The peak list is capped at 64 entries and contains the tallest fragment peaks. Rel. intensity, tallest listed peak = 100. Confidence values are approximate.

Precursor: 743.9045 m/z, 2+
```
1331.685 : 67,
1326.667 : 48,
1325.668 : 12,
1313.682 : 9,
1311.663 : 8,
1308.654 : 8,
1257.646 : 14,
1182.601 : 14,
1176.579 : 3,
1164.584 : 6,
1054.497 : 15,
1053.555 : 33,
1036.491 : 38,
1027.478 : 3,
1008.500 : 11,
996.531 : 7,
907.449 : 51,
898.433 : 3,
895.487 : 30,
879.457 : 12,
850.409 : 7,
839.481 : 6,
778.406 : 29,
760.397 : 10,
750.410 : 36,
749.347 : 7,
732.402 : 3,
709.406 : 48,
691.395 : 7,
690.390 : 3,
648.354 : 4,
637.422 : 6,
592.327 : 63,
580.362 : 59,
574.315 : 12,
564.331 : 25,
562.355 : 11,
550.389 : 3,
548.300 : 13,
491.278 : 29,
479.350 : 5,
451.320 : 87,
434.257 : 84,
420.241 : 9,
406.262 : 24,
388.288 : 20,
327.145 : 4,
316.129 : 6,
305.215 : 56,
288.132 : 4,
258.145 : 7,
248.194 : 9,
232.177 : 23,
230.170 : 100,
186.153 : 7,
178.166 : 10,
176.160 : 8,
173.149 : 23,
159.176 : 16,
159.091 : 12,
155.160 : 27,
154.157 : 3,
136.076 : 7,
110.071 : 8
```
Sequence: (tmtpro)-EGTWEEK(tmtpro) (near certain, 99%)
Modifications: a TMTpro tag on the N-terminus and a TMTpro tag on K7
Chemical formula: C54[13C]14H105N11[15N]4O21
Calculated mass: 1485.7961 Da
Cleavages seen: 6 of 6
From protein: GDP-fucose protein O-fucosyltransferase 2 (POFUT2, Q9Y2G5)
Position in protein: 149-155
Protein's organism: Homo sapiens
Annotation:
  159.091 immonium W
  288.132 internal TW
  305.215 intact tag
  316.129 internal WE
  406.262 a1
  434.257 b1
  451.320 y1
  491.278 b2
  562.355 y2-H2O
  564.331 a3
  574.315 b3-H2O
  580.362 y2
  592.327 b3
  691.395 y3-H2O
  709.406 y3
  750.410 a4
  760.397 b4-H2O
  778.406 b4
  879.457 a5
  895.487 y4
  907.449 b5
  996.531 y5
  1008.500 a6
  1036.491 b6
  1053.555 y6

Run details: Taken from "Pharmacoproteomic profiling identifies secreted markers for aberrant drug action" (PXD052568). Organism of origin: Homo sapiens. Conditions of this sample: strain: HepaRG. Enzymatic digestion was performed using trypsin.